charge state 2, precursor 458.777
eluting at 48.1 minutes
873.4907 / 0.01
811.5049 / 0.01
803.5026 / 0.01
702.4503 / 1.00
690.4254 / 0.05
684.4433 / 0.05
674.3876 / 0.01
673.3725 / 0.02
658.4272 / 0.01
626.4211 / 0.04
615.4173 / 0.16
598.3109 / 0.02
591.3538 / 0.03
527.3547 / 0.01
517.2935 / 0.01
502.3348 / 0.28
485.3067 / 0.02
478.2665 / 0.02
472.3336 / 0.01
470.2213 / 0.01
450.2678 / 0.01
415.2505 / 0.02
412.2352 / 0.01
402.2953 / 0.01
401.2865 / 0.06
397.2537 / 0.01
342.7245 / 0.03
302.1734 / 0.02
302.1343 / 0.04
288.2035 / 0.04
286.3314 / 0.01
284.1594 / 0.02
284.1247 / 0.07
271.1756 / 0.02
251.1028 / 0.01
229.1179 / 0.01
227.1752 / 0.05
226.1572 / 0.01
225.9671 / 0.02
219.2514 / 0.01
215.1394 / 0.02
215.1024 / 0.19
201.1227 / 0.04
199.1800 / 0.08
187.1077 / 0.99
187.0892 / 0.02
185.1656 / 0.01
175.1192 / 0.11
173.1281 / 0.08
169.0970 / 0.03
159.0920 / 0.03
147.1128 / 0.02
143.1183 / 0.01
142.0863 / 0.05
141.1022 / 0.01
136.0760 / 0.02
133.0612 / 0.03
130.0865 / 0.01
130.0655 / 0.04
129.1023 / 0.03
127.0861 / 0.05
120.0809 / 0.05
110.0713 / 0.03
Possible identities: {"DVSLTLLR": 0.99}
Modified residues: none
Matched intensity: 76%
Precursor neutral mass: 915.539 Da
Order not shown by the fragments: D1-V2
Assignments: 173.1281 [SL-CO internal], 175.1192 [y1], 187.1077 [a2], 201.1227 [SL internal], 215.1024 [b2], 215.1394 [LT internal], 271.1756 [y2-NH3], 284.1247 [b3-H2O], 284.1594 [SLT-H2O internal], 288.2035 [y2], 302.1343 [b3], 302.1734 [SLT internal], 342.7245 [y6-H2O++], 401.2865 [y3], 450.2678 [p-NH3++], 485.3067 [y4-NH3], 502.3348 [y4], 615.4173 [y5], 684.4433 [y6-H2O], 702.4503 [y6]
Likely interfering peptide: ILVLAM(ox)LK (2+), giving 147.1128 [y1], 227.1752 [b2], 478.2665 [y4], 591.3538 [y5], 690.4254 [y6], 803.5026 [y7]

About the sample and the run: Sample species: Scophthalmus maximus. Sample details: material: liver lipid droplets; time: 48 hours post-injection; treatment: PBS injection (control). The protein sample was treated with trypsin for digestion. The instrument in this experiment was Q Exactive HF; ions were fragmented by HCD.